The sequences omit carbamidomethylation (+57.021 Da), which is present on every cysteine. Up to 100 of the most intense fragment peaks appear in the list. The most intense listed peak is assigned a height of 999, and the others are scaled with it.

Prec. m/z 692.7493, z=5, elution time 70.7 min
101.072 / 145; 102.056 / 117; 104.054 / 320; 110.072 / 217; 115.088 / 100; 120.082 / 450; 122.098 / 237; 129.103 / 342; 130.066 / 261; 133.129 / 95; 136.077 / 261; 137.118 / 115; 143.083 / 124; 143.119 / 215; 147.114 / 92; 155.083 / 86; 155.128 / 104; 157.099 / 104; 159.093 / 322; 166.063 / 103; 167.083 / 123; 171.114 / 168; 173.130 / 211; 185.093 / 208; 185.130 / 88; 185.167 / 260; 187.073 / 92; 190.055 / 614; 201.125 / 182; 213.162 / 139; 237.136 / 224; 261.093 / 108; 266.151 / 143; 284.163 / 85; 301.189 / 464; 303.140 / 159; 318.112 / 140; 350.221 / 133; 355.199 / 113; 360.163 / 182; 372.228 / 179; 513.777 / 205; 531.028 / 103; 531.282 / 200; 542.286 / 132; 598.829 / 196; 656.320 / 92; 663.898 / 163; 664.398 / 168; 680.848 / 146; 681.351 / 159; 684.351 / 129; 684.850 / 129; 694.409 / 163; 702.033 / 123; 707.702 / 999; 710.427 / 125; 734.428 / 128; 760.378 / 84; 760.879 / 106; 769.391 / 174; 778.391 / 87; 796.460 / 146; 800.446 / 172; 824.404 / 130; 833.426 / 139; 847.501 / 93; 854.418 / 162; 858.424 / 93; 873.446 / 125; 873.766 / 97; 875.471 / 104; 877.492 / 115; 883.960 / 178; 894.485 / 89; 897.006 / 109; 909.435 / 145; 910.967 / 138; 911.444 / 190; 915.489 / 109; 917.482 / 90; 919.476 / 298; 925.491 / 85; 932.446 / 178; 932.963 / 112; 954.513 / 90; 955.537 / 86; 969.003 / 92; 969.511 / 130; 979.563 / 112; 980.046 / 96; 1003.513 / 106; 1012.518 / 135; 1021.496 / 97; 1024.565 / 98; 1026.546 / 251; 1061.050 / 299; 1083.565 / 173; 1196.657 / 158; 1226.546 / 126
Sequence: FKQWTSMMEGLPSVATQEANMHKN[+0.9840]GAIVAPGK
Posterior probability: 70%
Alternatives: FKQWTSMMEGLPSVATQEAN[+0.9840]MHKNGAIVAPGK 15%; FKQWTSMMEGLPSVATQ[+0.9840]EANMHKNGAIVAPGK 5%
Protein match: Trinucleotide repeat-containing gene 6B protein (TNRC6B, Q9UPQ9)
Measured neutral mass: 3458.710 Da
Fragment matches, assuming the first: 147.11: y1, 301.19: y3, 372.23: y4, 769.39: y15^2, 833.43: y16^2, 883.96: y17^2, 919.48: y18^2, 969.00: y19^2, 1012.52: y20^2, 1061.05: y21^2, 707.70: y21^3, 778.39: b6, 909.44: b7, 1226.55: b10, 129.10: y1-H2O, 284.16: y3-NH3, 355.20: y4-NH3, 760.88: y15-NH3^2, 910.97: y18-NH3^2, 1003.51: y20-H2O^2, 760.38: b6-H2O, 318.11: internal MEG, 101.07: immonium Q, 102.06: immonium E, 104.05: immonium M, 110.07: immonium H, 120.08: immonium F, 159.09: immonium W, 969.51: y19^2 13C

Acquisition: In terms of species, the sample is from Homo sapiens. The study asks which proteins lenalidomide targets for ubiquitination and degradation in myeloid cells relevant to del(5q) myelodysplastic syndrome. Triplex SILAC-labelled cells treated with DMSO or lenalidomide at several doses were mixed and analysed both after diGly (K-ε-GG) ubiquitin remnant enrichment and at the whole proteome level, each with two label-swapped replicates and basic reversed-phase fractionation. Sample details: extract: whole proteome; method: triplex SILAC (light/medium/heavy), basic reversed-phase fractionation, Q Exactive; silac mix: light lenalidomide 1 uM, medium lenalidomide 10 uM, heavy DMSO; fraction: 01. Peptides were produced with trypsin as the protease. Fragmentation was carried out by HCD.